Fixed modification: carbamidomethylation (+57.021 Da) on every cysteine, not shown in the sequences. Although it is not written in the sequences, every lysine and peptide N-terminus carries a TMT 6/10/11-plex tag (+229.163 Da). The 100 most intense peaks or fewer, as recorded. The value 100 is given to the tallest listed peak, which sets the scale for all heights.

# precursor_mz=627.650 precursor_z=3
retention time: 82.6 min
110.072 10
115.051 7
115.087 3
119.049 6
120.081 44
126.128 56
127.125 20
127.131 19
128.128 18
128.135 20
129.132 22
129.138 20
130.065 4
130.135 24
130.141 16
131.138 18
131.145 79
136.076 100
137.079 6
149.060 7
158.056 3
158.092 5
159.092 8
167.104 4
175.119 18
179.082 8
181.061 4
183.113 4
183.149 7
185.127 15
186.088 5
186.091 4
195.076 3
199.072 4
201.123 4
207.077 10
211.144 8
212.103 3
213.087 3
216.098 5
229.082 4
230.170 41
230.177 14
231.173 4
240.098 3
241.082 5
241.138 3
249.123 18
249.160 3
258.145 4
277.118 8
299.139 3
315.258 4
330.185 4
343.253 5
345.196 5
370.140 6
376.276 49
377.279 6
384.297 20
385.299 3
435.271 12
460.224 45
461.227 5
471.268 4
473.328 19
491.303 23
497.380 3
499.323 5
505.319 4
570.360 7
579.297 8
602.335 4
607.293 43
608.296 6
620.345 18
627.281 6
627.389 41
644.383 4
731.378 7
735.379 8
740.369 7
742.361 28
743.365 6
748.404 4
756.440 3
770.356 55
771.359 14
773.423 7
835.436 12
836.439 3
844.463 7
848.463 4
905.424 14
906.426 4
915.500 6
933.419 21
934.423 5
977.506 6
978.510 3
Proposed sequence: DDFYYLSQEDK (near certain, 99%)
Elemental formula: C80[13C]8H127N15[15N]2O28
Monoisotopic mass: 1879.9246 Da
Matched intensity: 69%
From protein: Vezatin (VEZT, Q9HBM0)
Protein positions: 559-569
Neutral mass: 1879.928 Da
Fragment matches: 376.28 [y1+] | 491.30 [y2+] | 620.35 [y3+] | 748.40 [y4+] | 835.44 [y5+] | 345.20 [b1+] | 460.22 [b2+] | 607.29 [b3+] | 770.36 [b4+] | 933.42 [b5+] | 602.34 [y3-H2O+] | 731.38 [y4-NH3+] | 579.30 [a3+] | 742.36 [a4+] | 905.42 [a5+] | 183.11 [internal LS-H2O] | 201.12 [internal LS] | 216.10 [internal SQ] | 120.08 [imm F] | 136.08 [imm Y] | 230.17 [tag ion] | 126.13 [reporter ion] | 127.13 [reporter ion] | 127.13 [reporter ion] | 128.13 [reporter ion] | 128.14 [reporter ion] | 129.13 [reporter ion] | 129.14 [reporter ion] | 130.14 [reporter ion] | 130.14 [reporter ion] | 131.14 [reporter ion] | 131.15 [reporter ion] | 137.08 [imm Y iso1] | 231.17 [tag ion iso1] | 377.28 [y1+ iso1] | 461.23 [b2+ iso1] | 608.30 [b3+ iso1] | 743.37 [a4+ iso1] | 771.36 [b4+ iso1] | 836.44 [y5+ iso1] | 906.43 [a5+ iso1] | 934.42 [b5+ iso1]

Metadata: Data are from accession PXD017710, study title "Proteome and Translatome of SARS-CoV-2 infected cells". Biological source: Homo sapiens. Conditions of this sample: run type: fraction series; material: cells; fraction: 2. Proteins were cut into peptides with trypsin. Peptides were fragmented with HCD and the spectra were recorded on Q Exactive HF.